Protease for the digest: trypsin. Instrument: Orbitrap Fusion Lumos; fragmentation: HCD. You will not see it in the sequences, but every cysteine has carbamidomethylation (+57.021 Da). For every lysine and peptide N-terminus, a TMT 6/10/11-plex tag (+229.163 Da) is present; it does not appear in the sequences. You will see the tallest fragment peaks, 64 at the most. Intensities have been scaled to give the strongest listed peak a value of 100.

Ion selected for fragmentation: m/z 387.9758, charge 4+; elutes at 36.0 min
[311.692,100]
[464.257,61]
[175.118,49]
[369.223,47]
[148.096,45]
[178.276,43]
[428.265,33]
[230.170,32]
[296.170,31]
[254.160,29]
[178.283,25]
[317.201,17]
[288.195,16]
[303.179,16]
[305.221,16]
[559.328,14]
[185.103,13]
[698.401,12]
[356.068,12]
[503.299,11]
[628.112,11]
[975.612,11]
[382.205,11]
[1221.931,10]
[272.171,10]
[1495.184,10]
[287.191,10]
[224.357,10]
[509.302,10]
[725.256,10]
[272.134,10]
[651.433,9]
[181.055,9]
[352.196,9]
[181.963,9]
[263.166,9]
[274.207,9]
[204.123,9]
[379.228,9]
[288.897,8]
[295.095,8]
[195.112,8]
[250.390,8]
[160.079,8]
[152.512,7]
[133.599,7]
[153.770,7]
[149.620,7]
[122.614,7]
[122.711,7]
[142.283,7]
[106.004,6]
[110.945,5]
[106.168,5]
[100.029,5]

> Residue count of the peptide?
11 residues in total.

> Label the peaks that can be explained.
- y1 +R, 175.12
- y2 +P, 272.17
- y3 +P, 369.22
- y4^2+ +R, 263.17
- y5^2+ +P, 311.69
- b1 +S, 317.20
- b3 +IE, 559.33
- b6^2+ +RPD, 464.26
- y2-18, 254.16
- y3-17, 352.20
- y5-17^2+, 303.18
- b4-17, 698.40
- tag ion, 230.17

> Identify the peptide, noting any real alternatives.
SIERPDPRPPR
Confidence in the match: 99%

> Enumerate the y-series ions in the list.
y1, y2, y3, y4 and y5.

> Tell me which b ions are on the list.
b1, b3 and b6.